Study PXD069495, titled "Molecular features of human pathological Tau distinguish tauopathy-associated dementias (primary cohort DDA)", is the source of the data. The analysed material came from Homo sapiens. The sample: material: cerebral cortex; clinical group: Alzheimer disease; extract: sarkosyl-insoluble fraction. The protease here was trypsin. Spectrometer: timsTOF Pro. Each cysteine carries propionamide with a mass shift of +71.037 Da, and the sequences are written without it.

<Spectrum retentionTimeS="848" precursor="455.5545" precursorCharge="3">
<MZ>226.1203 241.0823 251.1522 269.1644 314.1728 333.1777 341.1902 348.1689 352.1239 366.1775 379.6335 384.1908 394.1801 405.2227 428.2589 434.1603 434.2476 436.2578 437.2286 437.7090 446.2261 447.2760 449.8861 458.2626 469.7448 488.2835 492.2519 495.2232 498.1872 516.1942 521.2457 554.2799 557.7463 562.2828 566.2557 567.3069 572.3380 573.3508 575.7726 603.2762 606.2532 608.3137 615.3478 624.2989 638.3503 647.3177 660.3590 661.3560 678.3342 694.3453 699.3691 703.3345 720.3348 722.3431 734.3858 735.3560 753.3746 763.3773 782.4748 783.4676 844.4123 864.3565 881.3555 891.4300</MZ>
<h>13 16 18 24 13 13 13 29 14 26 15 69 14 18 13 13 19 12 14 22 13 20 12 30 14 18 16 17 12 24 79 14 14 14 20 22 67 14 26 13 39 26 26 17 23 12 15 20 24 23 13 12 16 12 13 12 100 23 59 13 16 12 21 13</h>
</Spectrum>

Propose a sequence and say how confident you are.
#1 SKEEQELHDIH	95%

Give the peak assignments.
y4 (521.2457), y3 (384.1908), y3-H2O (366.1775), y2 (269.1644), int. EEQE (516.1942), y6 (763.3773), y7-NH3^2+ (437.7090), y9-H2O^2+ (566.2557), y2-H2O (251.1522), int. ELHD (495.2232), b7 (844.4123), y7 (891.4300), y7^2+ (446.2261), prec-NH3^3+ (449.8861)

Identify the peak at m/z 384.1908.
m/z 384.1908 is assigned as y3, that is, the last 3 residues (DIH), charge 1+.

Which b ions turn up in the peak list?
b7.